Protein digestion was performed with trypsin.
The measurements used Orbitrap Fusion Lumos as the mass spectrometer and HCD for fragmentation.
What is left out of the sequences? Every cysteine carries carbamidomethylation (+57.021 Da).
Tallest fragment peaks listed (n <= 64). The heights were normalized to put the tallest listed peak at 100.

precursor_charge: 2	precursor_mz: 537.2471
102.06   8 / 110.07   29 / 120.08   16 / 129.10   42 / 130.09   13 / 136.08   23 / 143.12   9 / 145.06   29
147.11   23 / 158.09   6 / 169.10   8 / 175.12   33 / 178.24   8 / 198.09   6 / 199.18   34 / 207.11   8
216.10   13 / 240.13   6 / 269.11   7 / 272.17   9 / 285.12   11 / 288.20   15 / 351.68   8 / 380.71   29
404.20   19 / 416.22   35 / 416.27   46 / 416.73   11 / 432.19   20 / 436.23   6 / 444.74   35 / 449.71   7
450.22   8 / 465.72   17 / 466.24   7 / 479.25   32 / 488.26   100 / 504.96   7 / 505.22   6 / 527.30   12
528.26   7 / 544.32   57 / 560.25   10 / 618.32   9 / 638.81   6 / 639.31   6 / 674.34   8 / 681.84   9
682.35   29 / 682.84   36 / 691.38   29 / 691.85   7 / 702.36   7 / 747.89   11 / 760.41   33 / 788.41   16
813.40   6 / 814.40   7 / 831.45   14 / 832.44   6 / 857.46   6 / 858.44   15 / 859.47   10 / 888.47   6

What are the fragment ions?
488.26 (prec-H3PO4(2+)); 544.32 (y5); 416.27 (y4); 444.74 (y9-H3PO4(2+)); 416.22 (y8-H3PO4(2+)); 175.12 (y1); 760.41 (y7-H3PO4); 145.06 (b2); 380.71 (y7-H3PO4(2+)); 432.19 (b5-H3PO4); 404.20 (FQGA internal); 120.08 (F immonium); 288.20 (y2); 831.45 (y8-H3PO4); 216.10 (b3); 527.30 (y5-NH3); 285.12 (b4-H3PO4); 560.25 (b6-H3PO4); 198.09 (b3-H2O); 888.47 (y9-H3PO4); 158.09 (y1-NH3)

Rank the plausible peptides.
SGAS(ph)FQGALR - confident

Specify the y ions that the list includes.
y1, y2, y4 and y5.